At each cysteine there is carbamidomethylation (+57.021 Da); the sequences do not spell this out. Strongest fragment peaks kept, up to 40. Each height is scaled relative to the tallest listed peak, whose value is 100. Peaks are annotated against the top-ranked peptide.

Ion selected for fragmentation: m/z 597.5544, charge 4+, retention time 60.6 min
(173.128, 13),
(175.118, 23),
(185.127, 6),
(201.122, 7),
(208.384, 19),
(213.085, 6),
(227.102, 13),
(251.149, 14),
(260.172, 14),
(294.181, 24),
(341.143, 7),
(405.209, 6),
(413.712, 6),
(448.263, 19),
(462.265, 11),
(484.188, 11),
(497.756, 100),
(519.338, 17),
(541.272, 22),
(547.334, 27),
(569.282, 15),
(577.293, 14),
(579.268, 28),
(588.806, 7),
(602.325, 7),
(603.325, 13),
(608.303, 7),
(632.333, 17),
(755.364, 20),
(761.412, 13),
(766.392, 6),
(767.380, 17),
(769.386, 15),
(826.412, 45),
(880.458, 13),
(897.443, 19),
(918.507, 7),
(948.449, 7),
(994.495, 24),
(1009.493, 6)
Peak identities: 175.12 [y1 +R], 462.27 [y4 +SSL], 577.29 [y5 +D], 761.41 [y7 +AL], 602.33 [y13²⁺], 897.44 [b20-NH3²⁺]
ID: HGSARPSPAPEPSGGLGAALDSSLR
P(correct): 60%

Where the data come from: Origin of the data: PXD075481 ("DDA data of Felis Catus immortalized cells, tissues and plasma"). The sample derives from Felis catus. Experimental condition: material: brain tissue; health: healthy. Proteins were subjected to digestion with trypsin. Fragment spectra were generated by HCD and measured on Q Exactive HF.